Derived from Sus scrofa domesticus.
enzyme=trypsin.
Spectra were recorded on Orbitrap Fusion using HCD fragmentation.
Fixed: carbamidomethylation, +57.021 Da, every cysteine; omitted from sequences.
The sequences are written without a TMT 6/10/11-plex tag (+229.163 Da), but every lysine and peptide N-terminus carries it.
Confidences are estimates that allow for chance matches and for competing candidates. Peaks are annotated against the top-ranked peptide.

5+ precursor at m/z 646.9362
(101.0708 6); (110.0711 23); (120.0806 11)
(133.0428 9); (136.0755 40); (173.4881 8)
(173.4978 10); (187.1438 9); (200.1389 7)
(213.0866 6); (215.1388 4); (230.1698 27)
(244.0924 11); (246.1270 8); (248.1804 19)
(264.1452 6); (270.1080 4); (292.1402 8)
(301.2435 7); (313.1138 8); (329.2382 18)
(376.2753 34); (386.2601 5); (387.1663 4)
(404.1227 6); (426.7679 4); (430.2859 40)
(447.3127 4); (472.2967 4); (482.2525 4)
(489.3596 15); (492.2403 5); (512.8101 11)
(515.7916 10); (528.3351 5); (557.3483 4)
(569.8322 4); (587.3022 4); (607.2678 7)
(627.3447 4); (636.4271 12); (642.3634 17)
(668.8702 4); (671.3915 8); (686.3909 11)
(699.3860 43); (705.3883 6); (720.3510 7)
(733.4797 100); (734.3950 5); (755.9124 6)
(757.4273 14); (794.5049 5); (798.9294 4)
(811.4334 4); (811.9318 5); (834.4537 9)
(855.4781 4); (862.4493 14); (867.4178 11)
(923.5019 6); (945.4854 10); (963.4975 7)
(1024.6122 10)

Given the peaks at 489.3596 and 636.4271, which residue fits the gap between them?
Observed 147.0675, residue mass 147.0684, matched to phenylalanine (F).

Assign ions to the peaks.
376.2753 -> y1; 489.3596 -> y2; 636.4271 -> y3; 733.4797 -> y4; 1024.6122 -> y7; 512.8101 -> y7^2+; 569.8322 -> y8^2+; 627.3447 -> y9^2+; 705.3883 -> y11^2+; 755.9124 -> y12^2+; 329.2382 -> b1; 430.2859 -> b2; 642.3634 -> b4; 699.3860 -> b5; 862.4493 -> b6; 963.4975 -> b7; 811.4334 -> y13-17^2+; 945.4854 -> b7-18; 301.2435 -> a1; 671.3915 -> a5; 834.4537 -> a6; 187.1438 -> internal TL-28; 213.0866 -> internal PN[+0.9840]; 215.1388 -> internal TL; 244.0924 -> internal DQ; 270.1080 -> internal PN[+0.9840]G; 292.1402 -> internal PGH; 404.1227 -> internal DQC; 101.0708 -> immonium Q; 110.0711 -> immonium H; 120.0806 -> immonium F; 133.0428 -> immonium C(cam); 136.0755 -> immonium Y; 230.1698 -> intact tag; 811.9318 -> y13-17^2+ 13C

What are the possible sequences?
VTPN[+0.9840]GYTLDQCIQTGVDNPGHPFIK (confidence 95%)

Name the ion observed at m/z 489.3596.
m/z 489.3596 is labelled y2, which refers to the last 2 residues (IK), charge 1+.

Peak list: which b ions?
b1, b2, b4, b5, b6 and b7.

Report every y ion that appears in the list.
y1, y2, y3, y4, y7, y8, y9, y11 and y12.